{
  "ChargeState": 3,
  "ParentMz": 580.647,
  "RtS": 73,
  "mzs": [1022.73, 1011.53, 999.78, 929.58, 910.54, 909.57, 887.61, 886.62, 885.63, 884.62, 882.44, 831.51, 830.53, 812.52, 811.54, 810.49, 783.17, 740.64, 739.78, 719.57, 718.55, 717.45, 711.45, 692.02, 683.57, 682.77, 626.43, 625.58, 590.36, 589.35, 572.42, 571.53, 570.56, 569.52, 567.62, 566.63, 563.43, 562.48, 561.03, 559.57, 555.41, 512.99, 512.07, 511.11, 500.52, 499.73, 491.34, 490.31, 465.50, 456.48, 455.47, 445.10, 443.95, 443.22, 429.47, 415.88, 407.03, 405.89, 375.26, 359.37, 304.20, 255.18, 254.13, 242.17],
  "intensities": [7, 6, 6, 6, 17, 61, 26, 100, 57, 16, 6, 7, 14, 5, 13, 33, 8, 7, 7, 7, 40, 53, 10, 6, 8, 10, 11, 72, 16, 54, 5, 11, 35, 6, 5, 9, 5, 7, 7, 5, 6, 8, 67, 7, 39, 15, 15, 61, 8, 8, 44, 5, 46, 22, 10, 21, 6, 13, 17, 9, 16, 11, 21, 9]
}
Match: no reliable match
Neutral mass: 1738.919 Da

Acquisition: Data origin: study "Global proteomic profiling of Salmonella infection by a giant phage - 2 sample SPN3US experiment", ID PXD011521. The enzyme used for digestion was trypsin. The instrument in this experiment was LTQ Orbitrap Velos. Fragment tolerance: 0.5 m/z.